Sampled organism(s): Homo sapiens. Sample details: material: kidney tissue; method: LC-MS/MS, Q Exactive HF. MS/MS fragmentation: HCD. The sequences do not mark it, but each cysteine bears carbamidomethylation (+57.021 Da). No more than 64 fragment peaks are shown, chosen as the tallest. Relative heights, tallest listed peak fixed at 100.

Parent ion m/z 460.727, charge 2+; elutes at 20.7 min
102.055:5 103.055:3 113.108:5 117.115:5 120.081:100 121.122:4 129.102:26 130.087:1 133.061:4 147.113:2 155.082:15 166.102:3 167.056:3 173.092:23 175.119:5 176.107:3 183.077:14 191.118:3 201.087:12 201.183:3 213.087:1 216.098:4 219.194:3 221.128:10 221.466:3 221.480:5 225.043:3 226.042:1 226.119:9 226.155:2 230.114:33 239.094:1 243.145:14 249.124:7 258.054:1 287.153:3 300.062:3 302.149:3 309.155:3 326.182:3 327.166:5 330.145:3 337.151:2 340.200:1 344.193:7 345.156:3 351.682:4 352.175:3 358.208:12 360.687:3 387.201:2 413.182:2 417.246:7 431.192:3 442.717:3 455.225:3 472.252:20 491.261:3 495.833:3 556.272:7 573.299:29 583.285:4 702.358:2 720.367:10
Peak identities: y1 (133.061) | y2 (230.114) | y3 (358.208) | y4 (472.252) | y5 (573.299) | y5²⁺ (287.153) | y6 (720.367) | y6²⁺ (360.687) | b2 (201.087) | y2-NH3 (213.087) | y3-H2O (340.200) | y4-NH3 (455.225) | y5-NH3 (556.272) | y6-H2O (702.358) | y6-H2O²⁺ (351.682) | y6-NH3²⁺ (352.175) | y7-H2O²⁺ (387.201) | b2-H2O (183.077) | b3-H2O (330.145) | b4-H2O (431.192) | a1 (102.055) | a2 (173.092) | int TN (216.098) | int FT-CO (221.128) | int KP (226.155) | int NK (243.145) | int FT (249.124) | int TNK-H2O (326.182) | int TNK (344.193) | int FTNK (491.261) | Imm-F (120.081)
Peptide call: EAFTNKPN
Probability correct: 0.99
Molecular formula: C40H61N11O14
Cleavages seen: 6 of 7
Neutral mass: 919.439 Da